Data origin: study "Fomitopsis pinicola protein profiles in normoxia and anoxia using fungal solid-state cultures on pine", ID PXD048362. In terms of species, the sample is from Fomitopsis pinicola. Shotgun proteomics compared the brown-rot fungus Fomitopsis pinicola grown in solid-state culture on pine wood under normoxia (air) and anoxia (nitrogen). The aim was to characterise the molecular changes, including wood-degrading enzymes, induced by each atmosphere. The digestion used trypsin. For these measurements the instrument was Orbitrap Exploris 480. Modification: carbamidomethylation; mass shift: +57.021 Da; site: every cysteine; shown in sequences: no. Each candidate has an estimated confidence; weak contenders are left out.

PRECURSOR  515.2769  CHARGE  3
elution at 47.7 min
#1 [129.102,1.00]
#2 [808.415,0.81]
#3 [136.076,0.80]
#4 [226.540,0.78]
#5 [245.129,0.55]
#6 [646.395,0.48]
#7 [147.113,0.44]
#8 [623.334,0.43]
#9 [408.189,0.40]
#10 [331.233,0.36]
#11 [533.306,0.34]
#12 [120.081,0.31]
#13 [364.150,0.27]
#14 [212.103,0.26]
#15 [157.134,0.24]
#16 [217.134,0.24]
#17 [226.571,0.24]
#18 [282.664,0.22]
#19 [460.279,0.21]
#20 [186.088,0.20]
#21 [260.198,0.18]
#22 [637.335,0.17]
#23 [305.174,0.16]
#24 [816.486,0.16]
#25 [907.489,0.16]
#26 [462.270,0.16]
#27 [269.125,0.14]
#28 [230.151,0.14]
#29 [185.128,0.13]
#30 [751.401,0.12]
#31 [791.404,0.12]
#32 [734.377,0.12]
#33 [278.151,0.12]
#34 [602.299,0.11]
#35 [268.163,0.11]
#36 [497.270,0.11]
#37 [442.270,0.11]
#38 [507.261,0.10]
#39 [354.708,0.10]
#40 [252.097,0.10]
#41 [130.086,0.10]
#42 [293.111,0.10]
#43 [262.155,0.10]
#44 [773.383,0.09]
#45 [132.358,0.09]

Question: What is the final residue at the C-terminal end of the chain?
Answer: Lysine, i.e. K.

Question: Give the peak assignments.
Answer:
120.081 → imm. F
129.102 → y1-18
130.086 → y1-17
136.076 → imm. Y
147.113 → y1
230.151 → b2
260.198 → y2
331.233 → y3
364.150 → int(YEA)
408.189 → int(PFY)
442.270 → y4-18
460.279 → y4
507.261 → int(PFYV)
623.334 → y5
637.335 → b5
734.377 → y6-17
751.401 → y6
791.404 → y7-17
808.415 → y7
907.489 → y8

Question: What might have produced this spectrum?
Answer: TKPFYVGQYEALK - 99%

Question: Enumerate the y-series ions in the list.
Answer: y1, y2, y3, y4, y5, y6, y7 and y8.